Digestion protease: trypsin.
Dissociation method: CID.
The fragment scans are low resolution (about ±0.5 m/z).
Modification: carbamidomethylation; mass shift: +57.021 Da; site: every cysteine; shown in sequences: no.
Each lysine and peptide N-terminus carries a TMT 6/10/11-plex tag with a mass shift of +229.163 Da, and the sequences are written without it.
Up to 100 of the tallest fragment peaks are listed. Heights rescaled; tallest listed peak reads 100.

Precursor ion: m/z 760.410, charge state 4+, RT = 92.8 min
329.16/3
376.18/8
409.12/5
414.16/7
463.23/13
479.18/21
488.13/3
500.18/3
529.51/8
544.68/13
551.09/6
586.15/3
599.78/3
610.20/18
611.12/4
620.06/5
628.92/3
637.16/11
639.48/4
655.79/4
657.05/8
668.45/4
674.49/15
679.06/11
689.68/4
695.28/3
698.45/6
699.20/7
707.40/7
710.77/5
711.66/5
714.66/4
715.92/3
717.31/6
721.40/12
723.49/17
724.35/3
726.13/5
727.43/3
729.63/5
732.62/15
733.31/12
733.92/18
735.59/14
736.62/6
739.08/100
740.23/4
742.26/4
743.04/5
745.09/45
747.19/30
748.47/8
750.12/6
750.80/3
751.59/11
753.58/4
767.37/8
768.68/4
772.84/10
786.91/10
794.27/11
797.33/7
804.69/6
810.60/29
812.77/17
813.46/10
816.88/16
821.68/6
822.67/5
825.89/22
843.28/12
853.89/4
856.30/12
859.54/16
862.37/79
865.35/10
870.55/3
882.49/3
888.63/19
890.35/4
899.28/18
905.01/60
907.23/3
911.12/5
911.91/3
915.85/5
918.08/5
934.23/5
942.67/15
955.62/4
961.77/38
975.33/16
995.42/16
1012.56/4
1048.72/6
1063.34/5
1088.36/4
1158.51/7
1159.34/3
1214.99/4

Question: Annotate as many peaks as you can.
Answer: 376.18 (y1), 463.23 (y2), 610.20 (y3), 723.49 (y4), 870.55 (y13(2+)), 717.31 (b5), 865.35 (b14(2+)), 611.12 (y3 M+1), 724.35 (y4 M+1)

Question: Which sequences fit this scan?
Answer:
- STTTPVNQIQETISNNCVVIFSK: confident, 99%

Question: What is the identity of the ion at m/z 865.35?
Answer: What appears at m/z 865.35 is b14(2+), namely the first 14 residues (STTTPVNQIQETIS), charge 2+.

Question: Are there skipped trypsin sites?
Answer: No site was missed.

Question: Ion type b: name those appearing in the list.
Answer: b5 and b14.